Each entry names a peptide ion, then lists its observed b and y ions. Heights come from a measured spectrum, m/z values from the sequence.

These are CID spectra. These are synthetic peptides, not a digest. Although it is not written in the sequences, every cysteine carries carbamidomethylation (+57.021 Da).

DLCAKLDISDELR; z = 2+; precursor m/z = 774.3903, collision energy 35
[
pk 229.118 160 [b2]
pk 288.203 1661 [y2]
pk 351.186 100 [b6^2]
pk 389.149 1893 [b3]
pk 417.246 2074 [y3]
pk 424.211 62 [y7^2]
pk 460.186 1094 [b4]
pk 465.242 63 [b8^2]
pk 480.753 113 [y8^2]
pk 532.273 744 [y4]
pk 544.801 1283 [y9^2]
pk 566.271 141 [b10^2]
pk 580.320 1105 [y10^2]
pk 588.281 879 [b5]
pk 619.305 3003 [y5]
pk 660.335 6635 [y11^2]
pk 687.334 250 [b12^2]
pk 701.365 3613 [b6]
pk 716.877 7841 [y12^2]
pk 732.389 5185 [y6]
pk 816.392 2983 [b7]
pk 847.416 7114 [y7]
pk 929.476 1268 [b8]
pk 960.500 9999 [y8]
pk 1016.508 1006 [b9]
pk 1088.595 3479 [y9]
pk 1131.535 1799 [b10]
pk 1159.632 2646 [y10]
pk 1260.578 1247 [b11]
pk 1319.662 376 [y11]
pk 1373.662 332 [b12]
]

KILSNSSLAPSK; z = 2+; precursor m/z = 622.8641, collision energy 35
[
pk 234.145 434 [y2]
pk 242.186 440 [b2]
pk 301.679 19 [y6^2]
pk 331.198 5751 [y3]
pk 345.195 19 [y7^2]
pk 355.270 608 [b3]
pk 365.708 30 [b7^2]
pk 402.217 1910 [y8^2]
pk 402.235 1910 [y4]
pk 422.250 17 [b8^2]
pk 442.302 292 [b4]
pk 502.275 183 [y10^2]
pk 506.295 132 [b10^2]
pk 515.319 318 [y5]
pk 549.811 275 [b11^2]
pk 556.345 171 [b5]
pk 558.817 318 [y11^2]
pk 602.351 752 [y6]
pk 643.377 207 [b6]
pk 689.383 1183 [y7]
pk 730.409 270 [b7]
pk 803.426 1550 [y8]
pk 843.493 1278 [b8]
pk 890.458 4985 [y9]
pk 914.531 7148 [b9]
pk 1003.542 9999 [y10]
pk 1011.583 258 [b10]
pk 1098.615 806 [b11]
pk 1116.626 5317 [y11]
]

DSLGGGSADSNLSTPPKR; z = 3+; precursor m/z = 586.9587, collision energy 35
[
pk 175.119 130 [y1]
pk 203.066 213 [b2]
pk 249.163 65 [y4^2]
pk 303.214 156 [y2]
pk 316.150 226 [b3]
pk 343.203 199 [y6^2]
pk 373.172 536 [b4]
pk 399.745 122 [y7^2]
pk 400.267 182 [y3]
pk 430.193 318 [b5]
pk 487.215 388 [b6]
pk 497.319 526 [y4]
pk 500.283 350 [y9^2]
pk 557.796 1378 [y10^2]
pk 574.247 859 [b7]
pk 598.367 176 [y5]
pk 636.831 907 [y12^2]
pk 645.284 299 [b8]
pk 665.341 1564 [y13^2]
pk 685.399 419 [y6]
pk 693.852 3974 [y14^2]
pk 722.363 9999 [y15^2]
pk 760.311 224 [b9]
pk 778.905 3061 [y16^2]
pk 798.483 65 [y7]
pk 822.421 228 [y17^2]
pk 847.343 147 [b10]
pk 912.526 194 [y8]
pk 961.386 66 [b11]
pk 999.558 96 [y9]
pk 1074.470 168 [b12]
pk 1114.585 6 [y10]
pk 1185.622 10 [y11]
pk 1262.550 7 [b14]
]

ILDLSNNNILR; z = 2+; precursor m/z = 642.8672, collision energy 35
[
pk 227.175 1637 [b2]
pk 288.203 2190 [y2]
pk 315.190 73 [y5^2]
pk 342.202 4626 [b3]
pk 372.212 27 [y6^2]
pk 401.287 822 [y3]
pk 415.728 307 [y7^2]
pk 455.286 1356 [b4]
pk 472.270 730 [y8^2]
pk 515.330 962 [y4]
pk 529.783 2734 [y9^2]
pk 542.318 1860 [b5]
pk 586.325 1620 [y10^2]
pk 629.373 1712 [y5]
pk 656.361 416 [b6]
pk 743.416 5620 [y6]
pk 770.404 418 [b7]
pk 830.448 9047 [y7]
pk 884.447 354 [b8]
pk 943.532 3674 [y8]
pk 997.531 1457 [b9]
pk 1058.559 9999 [y9]
pk 1110.615 1069 [b10]
pk 1171.643 444 [y10]
]